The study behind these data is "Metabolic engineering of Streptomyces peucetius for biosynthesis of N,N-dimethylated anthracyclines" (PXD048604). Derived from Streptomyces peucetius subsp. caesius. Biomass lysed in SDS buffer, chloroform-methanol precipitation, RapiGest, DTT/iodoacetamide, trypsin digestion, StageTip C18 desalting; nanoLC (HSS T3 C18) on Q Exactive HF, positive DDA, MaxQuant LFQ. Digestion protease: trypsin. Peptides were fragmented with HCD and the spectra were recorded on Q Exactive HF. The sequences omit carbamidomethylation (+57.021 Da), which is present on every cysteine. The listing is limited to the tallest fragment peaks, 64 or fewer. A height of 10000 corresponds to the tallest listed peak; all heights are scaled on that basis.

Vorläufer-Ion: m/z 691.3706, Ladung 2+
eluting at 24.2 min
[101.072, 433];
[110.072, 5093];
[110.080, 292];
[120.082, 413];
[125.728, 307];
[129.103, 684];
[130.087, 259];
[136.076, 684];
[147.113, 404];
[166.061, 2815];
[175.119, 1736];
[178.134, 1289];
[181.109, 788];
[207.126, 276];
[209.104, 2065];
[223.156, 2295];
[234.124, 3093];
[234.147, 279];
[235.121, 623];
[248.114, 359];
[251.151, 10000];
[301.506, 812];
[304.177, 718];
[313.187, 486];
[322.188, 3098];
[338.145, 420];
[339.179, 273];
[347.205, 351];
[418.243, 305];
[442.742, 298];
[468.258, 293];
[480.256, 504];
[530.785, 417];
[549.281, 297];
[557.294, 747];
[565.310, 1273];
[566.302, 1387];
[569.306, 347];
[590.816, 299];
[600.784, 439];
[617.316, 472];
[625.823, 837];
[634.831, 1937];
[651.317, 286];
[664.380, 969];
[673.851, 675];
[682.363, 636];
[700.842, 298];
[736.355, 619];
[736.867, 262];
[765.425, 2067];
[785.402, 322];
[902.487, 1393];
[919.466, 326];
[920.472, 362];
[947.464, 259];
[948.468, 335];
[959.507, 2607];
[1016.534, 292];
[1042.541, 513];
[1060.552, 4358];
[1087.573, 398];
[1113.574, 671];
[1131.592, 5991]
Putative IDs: {"LHATGHTVFATAR": "99%"}
Modifications: none
Molecular formula: C61H96N20O17
Error: +0.3 ppm
Explained intensity: 73%
Order taken from the database: T11-A12
Peaks accounted for: 110.072 (Imm-H); 120.082 (Imm-F); 175.119 (y1); 181.109 (int(HA-CO)); 209.104 (int(HA)); 223.156 (a2); 251.151 (b2); 304.177 (b3-H2O); 322.188 (b3); 347.205 (y3); 418.243 (y4); 442.742 (y8-H2O^2); 480.256 (b5); 530.785 (y10^2); 557.294 (y11-H2O^2); 565.310 (y5); 566.302 (y11^2); 617.316 (b6); 625.823 (y12-H2O^2); 634.831 (y12^2); 664.380 (y6); 682.363 (parent-H2O^2); 765.425 (y7); 902.487 (y8); 959.507 (y9); 1042.541 (y10-H2O); 1060.552 (y10); 1113.574 (y11-H2O); 1131.592 (y11)